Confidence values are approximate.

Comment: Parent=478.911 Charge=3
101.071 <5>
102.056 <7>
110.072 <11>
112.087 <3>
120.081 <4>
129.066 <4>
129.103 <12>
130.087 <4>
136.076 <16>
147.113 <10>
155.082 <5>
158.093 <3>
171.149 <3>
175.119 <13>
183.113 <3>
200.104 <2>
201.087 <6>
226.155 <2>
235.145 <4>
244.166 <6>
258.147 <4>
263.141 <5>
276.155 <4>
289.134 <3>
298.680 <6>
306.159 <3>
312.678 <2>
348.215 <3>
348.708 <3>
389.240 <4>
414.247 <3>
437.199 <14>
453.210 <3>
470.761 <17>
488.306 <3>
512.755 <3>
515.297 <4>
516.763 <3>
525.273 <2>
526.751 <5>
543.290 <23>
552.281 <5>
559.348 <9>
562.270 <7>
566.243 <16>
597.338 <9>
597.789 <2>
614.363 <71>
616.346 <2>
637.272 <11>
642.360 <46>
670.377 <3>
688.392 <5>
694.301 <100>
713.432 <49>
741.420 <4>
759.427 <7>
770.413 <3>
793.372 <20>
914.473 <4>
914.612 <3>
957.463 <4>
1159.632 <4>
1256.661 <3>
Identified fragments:
ion	m/z
y1 +R	175.119
y2 +M	306.159
y3 +M	437.199
y4 +E	566.243
y6 +GA	694.301
y7 +V	793.372
b3 +RKE	414.247
b4 +E	543.290
b5 +V	642.360
b6 +V	741.420
y1-NH3	158.093
y2-NH3	289.134
b4-H2O	525.273
b4-H2O 2+	263.141
b5-H2O 2+	312.678
a4	515.297
a5	614.363
a6	713.432
internal-GA-CO	101.071
internal-GA	129.066
internal-AE	201.087
internal-KE	258.147
imm E	102.056
imm R-NH3	112.087
Candidate: RKEEVVGAEMMR, 99%
Formula: C58H103N19O19S2; Cleavages seen: 8 of 11; Protein's organism: Enterobacter cloacae

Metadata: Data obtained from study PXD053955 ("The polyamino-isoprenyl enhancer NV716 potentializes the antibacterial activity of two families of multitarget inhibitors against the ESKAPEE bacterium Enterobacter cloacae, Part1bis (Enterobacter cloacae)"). The origin of the sample is Enterobacter cloacae. The enzyme used for digestion was trypsin. The data come from Q Exactive Plus. Peaks come from MaxQuant's processed lists, in which most multiply charged fragments are given as 1+.